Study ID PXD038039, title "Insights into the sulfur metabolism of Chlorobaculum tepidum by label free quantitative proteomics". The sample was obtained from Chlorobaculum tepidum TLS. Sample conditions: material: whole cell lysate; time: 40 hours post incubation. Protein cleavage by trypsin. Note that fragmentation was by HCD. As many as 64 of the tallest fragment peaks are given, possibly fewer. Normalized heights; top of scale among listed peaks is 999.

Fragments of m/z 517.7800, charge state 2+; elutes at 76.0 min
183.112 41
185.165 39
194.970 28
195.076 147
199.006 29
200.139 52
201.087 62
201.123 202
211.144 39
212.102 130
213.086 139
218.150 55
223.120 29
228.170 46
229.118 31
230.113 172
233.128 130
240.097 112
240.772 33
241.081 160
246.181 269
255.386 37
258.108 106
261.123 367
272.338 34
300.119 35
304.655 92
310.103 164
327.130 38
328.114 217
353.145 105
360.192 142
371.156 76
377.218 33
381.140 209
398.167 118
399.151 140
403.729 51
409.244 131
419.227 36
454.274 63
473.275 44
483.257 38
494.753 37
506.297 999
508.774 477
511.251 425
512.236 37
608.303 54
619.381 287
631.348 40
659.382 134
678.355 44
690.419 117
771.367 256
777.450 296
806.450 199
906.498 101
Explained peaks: y2+ at 246.181 | y3+ at 409.244 | y4+ at 506.297 | y5+ at 619.381 | y6+ at 690.419 | y7+ at 777.450 | y8+ at 906.498 | b2+ at 258.108 | y2-H2O+ at 228.170 | b2-H2O+ at 240.097 | b2-NH3+ at 241.081 | b3-H2O+ at 327.130 | b3-NH3+ at 328.114 | b4-H2O+ at 398.167 | b4-NH3+ at 399.151 | b5-H2O+ at 511.251 | b5-NH3+ at 512.236 | b6-H2O+ at 608.303 | b7-H2O+ at 771.367 | a2+ at 230.113 | p-H2O++ at 508.774 | internal LP at 211.144 | internal PY-CO at 233.128 | internal PY at 261.123 | internal PYV at 360.192 | internal LPYV at 473.275
Peptide call: QESALPYVK
Confidence: secure
Competing matches: -
Modified residues: none
Formula: C47H75N11O15
Theoretical neutral mass: 1033.5444 Da
Mass error: +1.0 ppm
Share of listed intensity explained: 68%
Bonds covered: 7 of 8
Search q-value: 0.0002
Source protein: Photosystem P840 reaction center iron-sulfur protein (pscB, Q8KAY1)
Location: 77-85
Protein's organism: Chlorobaculum tepidum
Observed mass: 1033.545 Da
Residues whose order the peaks leave open: V8-K9